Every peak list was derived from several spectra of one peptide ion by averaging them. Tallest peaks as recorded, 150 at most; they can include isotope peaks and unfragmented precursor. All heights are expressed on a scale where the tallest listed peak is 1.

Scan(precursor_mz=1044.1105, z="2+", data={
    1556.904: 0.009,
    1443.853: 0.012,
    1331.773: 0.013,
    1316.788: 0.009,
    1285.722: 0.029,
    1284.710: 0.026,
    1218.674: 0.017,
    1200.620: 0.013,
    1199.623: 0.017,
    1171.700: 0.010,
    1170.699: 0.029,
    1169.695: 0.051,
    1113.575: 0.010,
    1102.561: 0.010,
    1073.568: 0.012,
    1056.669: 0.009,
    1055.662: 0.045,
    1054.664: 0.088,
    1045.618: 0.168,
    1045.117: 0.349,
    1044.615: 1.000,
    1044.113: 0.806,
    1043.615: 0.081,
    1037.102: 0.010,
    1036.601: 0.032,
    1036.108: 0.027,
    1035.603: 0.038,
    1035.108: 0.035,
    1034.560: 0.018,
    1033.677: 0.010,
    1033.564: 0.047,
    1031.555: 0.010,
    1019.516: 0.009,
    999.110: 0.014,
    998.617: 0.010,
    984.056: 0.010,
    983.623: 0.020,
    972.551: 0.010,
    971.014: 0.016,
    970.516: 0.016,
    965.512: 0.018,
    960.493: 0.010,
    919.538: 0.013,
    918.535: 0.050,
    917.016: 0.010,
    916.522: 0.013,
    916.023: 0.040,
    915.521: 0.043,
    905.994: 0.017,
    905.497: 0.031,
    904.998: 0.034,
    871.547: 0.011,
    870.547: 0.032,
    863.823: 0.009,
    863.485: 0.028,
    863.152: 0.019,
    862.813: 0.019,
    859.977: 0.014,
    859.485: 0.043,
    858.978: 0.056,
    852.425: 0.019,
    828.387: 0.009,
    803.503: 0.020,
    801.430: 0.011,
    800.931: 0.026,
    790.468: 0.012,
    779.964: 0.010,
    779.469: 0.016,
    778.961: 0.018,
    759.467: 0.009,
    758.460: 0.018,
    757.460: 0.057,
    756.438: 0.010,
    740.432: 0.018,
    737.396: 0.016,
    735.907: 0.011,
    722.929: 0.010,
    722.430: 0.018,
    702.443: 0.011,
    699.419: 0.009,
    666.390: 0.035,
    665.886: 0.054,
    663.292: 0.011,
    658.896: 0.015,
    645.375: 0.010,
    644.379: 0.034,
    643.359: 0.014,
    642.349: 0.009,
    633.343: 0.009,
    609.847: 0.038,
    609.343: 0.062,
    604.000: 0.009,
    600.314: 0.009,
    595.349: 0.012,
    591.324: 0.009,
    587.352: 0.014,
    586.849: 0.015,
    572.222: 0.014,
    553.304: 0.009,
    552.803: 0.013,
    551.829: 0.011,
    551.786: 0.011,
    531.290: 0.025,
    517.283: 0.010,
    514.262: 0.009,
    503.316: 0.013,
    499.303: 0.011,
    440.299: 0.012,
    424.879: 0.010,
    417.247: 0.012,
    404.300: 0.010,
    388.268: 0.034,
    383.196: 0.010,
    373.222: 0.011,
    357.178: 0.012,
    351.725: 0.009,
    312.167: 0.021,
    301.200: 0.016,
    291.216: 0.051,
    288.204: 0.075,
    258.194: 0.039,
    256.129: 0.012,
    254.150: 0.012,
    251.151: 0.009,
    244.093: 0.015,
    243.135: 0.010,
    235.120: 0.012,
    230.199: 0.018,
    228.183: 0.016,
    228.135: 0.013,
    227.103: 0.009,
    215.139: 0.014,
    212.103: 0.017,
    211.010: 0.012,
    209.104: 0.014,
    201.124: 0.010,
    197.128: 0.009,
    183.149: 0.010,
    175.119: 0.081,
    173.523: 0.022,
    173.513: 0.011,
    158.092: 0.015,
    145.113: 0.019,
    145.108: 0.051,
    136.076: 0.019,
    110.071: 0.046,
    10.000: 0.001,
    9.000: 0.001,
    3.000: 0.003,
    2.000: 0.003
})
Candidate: (itraq4)-LLC(cam)K(itraq4)DDALIILNEIR
Certainty: 99%
Formula: C87[13C]6H163N23[15N]2O26S; Monoisotopic mass: 2086.2064 Da; Explained intensity: 76%; Bonds covered: 13 of 14
Assignments: 145.108 = whole tag, 158.092 = y1-17, 175.119 = y1, 215.139 = internal-EI-28, 228.135 = internal-LN, 230.199 = a1, 243.135 = internal-EI, 244.093 = internal-NE, 258.194 = b1, 288.204 = y2, 357.178 = internal-LNE, 417.247 = y3, 503.316 = a3, 514.262 = y4-17, 552.803 = b7(2+), 553.304 = b7(2+) iso1, 609.343 = b8(2+), 609.847 = b8(2+) iso1, 644.379 = y5, 645.375 = y5 iso1, 663.292 = internal-C(cam)K(itraq4)DD, 665.886 = b9(2+), 666.390 = b9(2+) iso1, 722.430 = b10(2+), 722.929 = b10(2+) iso1, 740.432 = y6-17, 757.460 = y6, 758.460 = y6 iso1, 759.467 = y6 iso2, 778.961 = b11(2+), 779.469 = b11(2+) iso1, 779.964 = b11(2+) iso2, 803.503 = b4, 858.978 = y13(2+), 859.485 = y13(2+) iso1, 859.977 = y13(2+) iso2, 870.547 = y7, 871.547 = y7 iso1, 915.521 = y14(2+), 916.023 = y14(2+) iso1, 916.522 = y14(2+) iso2, 917.016 = y14(2+) iso3, 918.535 = b5, 919.538 = b5 iso1, 983.623 = y8, 1033.564 = b6, 1034.560 = b6 iso1, 1035.108 = precursor-18(2+), 1035.603 = precursor-18(2+) iso1, 1036.108 = precursor-18(2+) iso2, 1036.601 = precursor-18(2+) iso3, 1044.113 = precursor(2+), 1044.615 = precursor(2+) iso1, 1045.117 = precursor(2+) iso2, 1045.618 = precursor(2+) iso3, 1054.664 = y9, 1055.662 = y9 iso1, 1056.669 = y9 iso2, 1169.695 = y10, 1170.699 = y10 iso1, 1171.700 = y10 iso2, 1284.710 = y11, 1285.722 = y11 iso1, 1443.853 = b10

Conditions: Material from Plasmodium falciparum was analysed. Note that fragmentation was by HCD.